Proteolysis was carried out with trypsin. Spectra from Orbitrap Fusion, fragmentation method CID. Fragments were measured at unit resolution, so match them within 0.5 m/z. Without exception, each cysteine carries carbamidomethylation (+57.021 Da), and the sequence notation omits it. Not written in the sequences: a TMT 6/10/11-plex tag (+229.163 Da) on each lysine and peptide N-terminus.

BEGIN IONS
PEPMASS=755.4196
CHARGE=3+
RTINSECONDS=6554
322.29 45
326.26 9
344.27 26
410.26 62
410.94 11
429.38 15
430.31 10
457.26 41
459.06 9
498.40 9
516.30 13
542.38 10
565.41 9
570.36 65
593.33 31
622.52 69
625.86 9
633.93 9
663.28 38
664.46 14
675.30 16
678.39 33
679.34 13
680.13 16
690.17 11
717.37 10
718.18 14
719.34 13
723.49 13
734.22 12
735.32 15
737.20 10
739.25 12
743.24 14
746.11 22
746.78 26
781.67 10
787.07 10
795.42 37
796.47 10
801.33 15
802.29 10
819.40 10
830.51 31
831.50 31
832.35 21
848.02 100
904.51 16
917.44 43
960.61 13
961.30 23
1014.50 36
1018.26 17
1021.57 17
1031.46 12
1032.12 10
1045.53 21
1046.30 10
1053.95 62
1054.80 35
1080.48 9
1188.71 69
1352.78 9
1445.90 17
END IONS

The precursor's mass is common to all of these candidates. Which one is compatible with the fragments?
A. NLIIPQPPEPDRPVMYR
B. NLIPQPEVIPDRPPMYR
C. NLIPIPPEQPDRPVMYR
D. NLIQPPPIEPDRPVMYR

Choice B (NLIPQPEVIPDRPPMYR).

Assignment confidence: almost certain
Peak assignments: 344.27 -> b(1), 410.26 -> y(6)++, 429.38 -> a(2), 457.26 -> b(2), 516.30 -> y(8)++, 542.38 -> a(3), 570.36 -> b(3), 622.52 -> y(10)++, 663.28 -> y(5), 664.46 -> y(5) isotope, 723.49 -> b(11)++, 735.32 -> y(12)++, 795.42 -> b(5), 796.47 -> b(5) isotope, 801.33 -> b(12)++ or y(6)-H2O, 819.40 -> y(6), 848.02 -> y(14)++, 904.51 -> y(15)++, 917.44 -> y(7)-NH3, 961.30 -> y(16)++, 1021.57 -> b(7), 1031.46 -> y(8), 1045.53 -> b(16)++, 1445.90 -> b(11)